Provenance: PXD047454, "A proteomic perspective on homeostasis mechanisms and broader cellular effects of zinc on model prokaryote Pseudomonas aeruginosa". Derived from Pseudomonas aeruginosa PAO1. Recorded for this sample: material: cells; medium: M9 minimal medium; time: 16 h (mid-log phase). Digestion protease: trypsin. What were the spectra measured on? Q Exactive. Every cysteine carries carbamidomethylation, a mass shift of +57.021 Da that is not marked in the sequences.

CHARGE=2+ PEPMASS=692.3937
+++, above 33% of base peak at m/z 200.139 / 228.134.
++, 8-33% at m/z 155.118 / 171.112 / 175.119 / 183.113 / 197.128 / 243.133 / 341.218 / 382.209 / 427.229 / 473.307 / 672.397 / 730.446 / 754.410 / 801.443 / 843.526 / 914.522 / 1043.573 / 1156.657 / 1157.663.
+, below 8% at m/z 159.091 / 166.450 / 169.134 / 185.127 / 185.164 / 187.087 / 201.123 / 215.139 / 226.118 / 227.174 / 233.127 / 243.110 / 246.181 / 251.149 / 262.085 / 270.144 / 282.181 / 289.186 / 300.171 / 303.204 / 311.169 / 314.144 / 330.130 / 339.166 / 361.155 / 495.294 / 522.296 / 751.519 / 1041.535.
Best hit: NLLEIEAQNLVK (confidence 99%)
Modified residues: none
Chemical formula: C61H106N16O20
Monoisotopic mass: 1382.7769 Da
Explained intensity: 61%
Source protein: Probable HIT family protein (PA3295, Q9HYU8)
Protein's organism: Pseudomonas aeruginosa
Precursor neutral mass: 1382.773 Da
Order not fixed by the main ion series: N1-L2, A7-Q8, N9-L10, V11-K12
Identified fragments: y2 246.181 | y4 473.307 | y6 672.397 | y7 801.443 | y8 914.522 | y9 1043.573 | y10 1156.657 | b2 228.134 | b3 341.218 | a2 200.139 | internal LE-CO 215.139 | internal LL 227.174 | internal QN 243.110 | internal LE 243.133 | internal AQN 314.144 | internal AQNL 427.229 | y10 isotope 1157.663